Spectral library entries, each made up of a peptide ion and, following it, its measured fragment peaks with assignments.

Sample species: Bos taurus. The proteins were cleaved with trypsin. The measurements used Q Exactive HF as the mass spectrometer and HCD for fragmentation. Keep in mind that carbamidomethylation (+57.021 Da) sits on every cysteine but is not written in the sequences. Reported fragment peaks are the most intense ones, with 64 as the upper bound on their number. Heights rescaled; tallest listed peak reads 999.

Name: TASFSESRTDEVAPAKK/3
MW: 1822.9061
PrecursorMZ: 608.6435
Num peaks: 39
141.102 91 int(AP-CO)
145.097 999 a2
146.387 40
147.112 148 y1
169.098 58 int(AP)
173.092 511 b2
175.119 47
186.088 41
200.139 71 int(AK)
207.113 205
217.723 142
217.750 184
225.098 50
230.113 52
242.114 98 b3-H2O
260.125 81 b3
297.192 157 int(PAK)
304.111 98
307.144 281
354.146 60
389.186 66 b4-H2O
407.699 43
443.297 172 y4
495.179 105
509.203 85
514.334 53 y5
523.172 139
580.240 101
636.261 80
665.848 56 y12^2+
693.319 84
709.364 106 y13^2+
717.339 57
742.448 66 y7
783.383 53
826.417 345 y15^2+
910.370 119
985.151 53
1209.530 90
Estimated confidence: confident